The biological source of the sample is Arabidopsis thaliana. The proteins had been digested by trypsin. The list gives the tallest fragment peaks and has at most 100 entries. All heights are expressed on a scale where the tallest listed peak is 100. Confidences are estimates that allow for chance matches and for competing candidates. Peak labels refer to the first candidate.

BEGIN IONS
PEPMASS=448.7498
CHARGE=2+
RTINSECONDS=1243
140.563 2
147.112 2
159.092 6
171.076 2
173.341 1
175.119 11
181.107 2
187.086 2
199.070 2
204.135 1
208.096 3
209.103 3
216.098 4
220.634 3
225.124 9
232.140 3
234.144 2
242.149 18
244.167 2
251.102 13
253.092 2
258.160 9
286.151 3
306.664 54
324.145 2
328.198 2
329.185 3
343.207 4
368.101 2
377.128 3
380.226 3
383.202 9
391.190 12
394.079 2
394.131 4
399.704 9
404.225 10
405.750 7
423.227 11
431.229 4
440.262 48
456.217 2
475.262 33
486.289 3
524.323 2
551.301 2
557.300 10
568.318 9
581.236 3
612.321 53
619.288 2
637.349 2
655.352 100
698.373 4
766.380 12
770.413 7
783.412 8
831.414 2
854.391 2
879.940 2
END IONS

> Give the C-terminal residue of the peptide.
The residue is arginine (R).

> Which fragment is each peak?
175.119 = y1, 343.207 = y3, 440.262 = y4, 220.634 = y4++, 568.318 = y5, 655.352 = y6, 783.412 = y7, 242.149 = b2, 329.185 = b3, 766.380 = y7-NH3, 383.202 = y7-H2O++, 225.124 = b2-NH3, 216.098 = QS internal

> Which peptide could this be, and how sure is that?
1) LQSQPPAR, probability 99%

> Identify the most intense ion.
The annotation at m/z 655.352 is y6, which stands for the last 6 residues (SQPPAR), charge 1+.

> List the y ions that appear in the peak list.
y1, y3, y4, y5, y6 and y7.

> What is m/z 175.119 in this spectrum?
The peak at m/z 175.119 is the ion y1, which here means the last residue (R), charge 1+.